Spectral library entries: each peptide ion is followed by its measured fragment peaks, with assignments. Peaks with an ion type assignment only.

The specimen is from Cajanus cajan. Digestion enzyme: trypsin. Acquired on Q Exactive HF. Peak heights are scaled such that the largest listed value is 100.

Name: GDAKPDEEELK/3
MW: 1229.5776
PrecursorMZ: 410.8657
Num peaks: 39
130.086 27 y1-NH3
145.061 21 a2
147.113 34 y1
173.056 19 b2
185.092 4 internal PD-CO
200.139 16 internal AK
213.087 19 internal PD
231.098 2 internal EE-CO
241.082 9 internal EE-H2O
242.186 5 y2-H2O
245.077 6 internal DE
259.092 11 internal EE
260.197 30 y2
324.119 4 internal PDE-H2O
341.182 2 internal KPD
342.129 25 internal PDE
354.176 5 b4-H2O
370.124 4 internal EEE-H2O
371.229 22 y3-H2O
374.119 4 internal DEE
388.134 6 internal EEE
389.240 8 y3
421.201 5 y7-H2O^2
430.206 12 y7^2
471.172 18 internal PDEE
485.248 3 y8-H2O^2
494.252 5 y8^2
500.272 11 y4-H2O
503.162 5 internal DEEE
518.281 17 y4
566.254 2 b6-H2O
600.215 33 internal PDEEE
629.314 17 y5-H2O
647.324 19 y5
713.299 13 internal PDEEEL
744.342 6 y6-H2O
762.351 22 y6
841.392 15 y7-H2O
859.404 100 y7
Conf.: near certain, 99%

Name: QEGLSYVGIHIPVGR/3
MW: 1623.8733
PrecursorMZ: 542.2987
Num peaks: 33
136.076 33 imm. Y
143.118 11 internal GL-CO
171.113 4 internal GL
175.119 11 y1
201.123 4 internal LS
223.108 19 internal SY-CO
223.156 13 internal IH-CO
230.114 7 a2
235.144 7 internal YV-CO
240.098 6 b2-H2O
241.082 10 b2-NH3
251.103 12 internal SY
251.150 13 internal IH
258.145 5 internal GLS
263.139 4 internal YV
308.171 10 internal GIH
320.161 6 internal YVG
339.706 9 y6^2
407.192 4 internal SYVG
410.251 6 y4-H2O
411.233 7 y4-NH3
424.758 8 y8^2
425.262 9 y8^2 13C
428.262 100 y4
474.294 11 y9^2
533.769 4 b10-H2O^2
599.341 6 y11^2
678.405 41 y6
791.490 6 y7
816.388 23 b8-H2O
848.509 37 y8
929.472 15 b9-H2O
947.578 15 y9
Conf.: near certain, 99%

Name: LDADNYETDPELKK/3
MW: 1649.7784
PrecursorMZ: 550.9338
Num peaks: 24
130.086 8 y1-NH3
136.076 41 imm. Y
147.113 11 y1
201.123 47 a2
229.118 37 b2
257.197 3 y2-H2O
275.208 17 y2
301.115 10 internal ADN
302.099 13 internal DAD
307.697 10 y5^2
340.187 21 internal PEL
342.130 6 internal DPE
388.292 13 y3
415.182 3 b4
416.141 10 internal DADN
443.177 5 internal ETDP
468.282 14 internal PELK
517.334 3 y4
614.387 100 y5
729.417 11 y6
830.461 30 y7
941.495 9 y8-H2O
959.504 29 y8
1122.564 13 y9
Conf.: near certain, 99%

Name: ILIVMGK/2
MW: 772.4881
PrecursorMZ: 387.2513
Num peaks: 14
130.086 19 y1-NH3
147.113 36 y1
185.165 24 internal IV-CO
186.124 22 y2-H2O
199.181 98 a2
204.134 82 y2
213.160 29 internal IV
227.176 54 b2
317.164 3 y3-H2O
326.244 12 internal LIV
335.175 100 y3
434.243 43 y4
547.327 46 y5
660.411 20 y6
Conf.: near certain, 99%